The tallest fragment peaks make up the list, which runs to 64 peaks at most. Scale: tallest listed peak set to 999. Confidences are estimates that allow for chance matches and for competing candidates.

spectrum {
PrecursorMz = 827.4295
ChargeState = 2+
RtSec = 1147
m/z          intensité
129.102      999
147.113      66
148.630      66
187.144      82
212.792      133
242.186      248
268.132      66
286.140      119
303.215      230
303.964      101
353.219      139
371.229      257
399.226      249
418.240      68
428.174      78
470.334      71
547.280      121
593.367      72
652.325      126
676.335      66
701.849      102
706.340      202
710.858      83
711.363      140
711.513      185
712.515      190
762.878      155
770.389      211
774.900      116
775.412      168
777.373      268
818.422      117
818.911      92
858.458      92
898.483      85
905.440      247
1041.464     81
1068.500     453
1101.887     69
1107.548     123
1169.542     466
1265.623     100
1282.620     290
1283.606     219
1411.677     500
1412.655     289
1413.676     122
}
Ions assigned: 147.113: y1, 303.215: y2, 418.240: y3, 547.280: y4, 676.335: y5, 777.373: y6, 905.440: y7, 1068.500: y8, 1169.542: y9, 1282.620: y10, 1411.677: y11, 706.340: y11++, 770.389: y12++, 242.186: b2, 371.229: b3, 129.102: y1-H2O, 1265.623: y10-NH3, 353.219: b3-H2O, 818.422: parent-NH3++
Best candidate: IKELTYQTEEDRK via the M+1 peak
How sure: 90%
PTMs: none | Chemical formula: C71H117N19O26 | Monoisotopic mass: 1651.8417 Da | Explained intensity: 59% | Backbone bonds with an ion: 12 of 12 | Measured neutral mass: 1652.844 Da (M+1 peak) | Residues the ladder does not order: none

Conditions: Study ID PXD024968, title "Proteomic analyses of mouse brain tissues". The sample is from Mus musculus. Digestion of the proteins employed trypsin. MS instrument: Q Exactive HF | fragmentation: HCD.